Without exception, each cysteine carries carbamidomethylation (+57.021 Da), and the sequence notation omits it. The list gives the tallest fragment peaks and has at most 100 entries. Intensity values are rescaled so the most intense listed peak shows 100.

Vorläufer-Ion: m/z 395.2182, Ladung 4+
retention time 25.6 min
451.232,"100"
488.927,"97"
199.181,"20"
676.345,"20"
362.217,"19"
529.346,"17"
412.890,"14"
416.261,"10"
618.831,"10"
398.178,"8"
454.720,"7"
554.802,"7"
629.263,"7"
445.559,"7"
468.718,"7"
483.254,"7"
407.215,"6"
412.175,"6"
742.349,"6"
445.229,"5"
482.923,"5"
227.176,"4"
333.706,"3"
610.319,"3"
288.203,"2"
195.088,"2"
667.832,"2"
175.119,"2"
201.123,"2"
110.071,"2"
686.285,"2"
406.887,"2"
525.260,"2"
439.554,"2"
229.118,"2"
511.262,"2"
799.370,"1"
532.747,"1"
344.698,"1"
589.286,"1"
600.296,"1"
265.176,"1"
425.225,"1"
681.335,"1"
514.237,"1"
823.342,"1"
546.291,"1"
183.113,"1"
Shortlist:
1. LLDQNRDGHLQLR (99%)
Modifications: none; Calculated monoisotopic mass: 1576.8434 Da; Error: +0.2 ppm; Backbone bonds with an ion: 10 of 12; Measured neutral mass: 1576.844 Da; Stretches of unproven order: N5-D7
Fragment ions: 110.071 (H immonium) | 175.119 (y1) | 195.088 (int GH) | 199.181 (a2) | 201.123 (int LD-CO) | 227.176 (b2) | 229.118 (int LD) | 265.176 (y4^2) | 288.203 (y2) | 333.706 (y5^2) | 362.217 (y6^2) | 412.890 (y10^3) | 416.261 (y3) | 451.232 (y11^3) | 488.927 (y12^3) | 514.237 (int DQNR) | 525.260 (b9^2) | 529.346 (y4) | 546.291 (y9-NH3^2) | 554.802 (y9^2) | 610.319 (y10-NH3^2) | 618.831 (y10^2) | 667.832 (y11-NH3^2) | 676.345 (y11^2)

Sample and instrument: Precursors were fragmented using HCD. Source: synthetic peptides.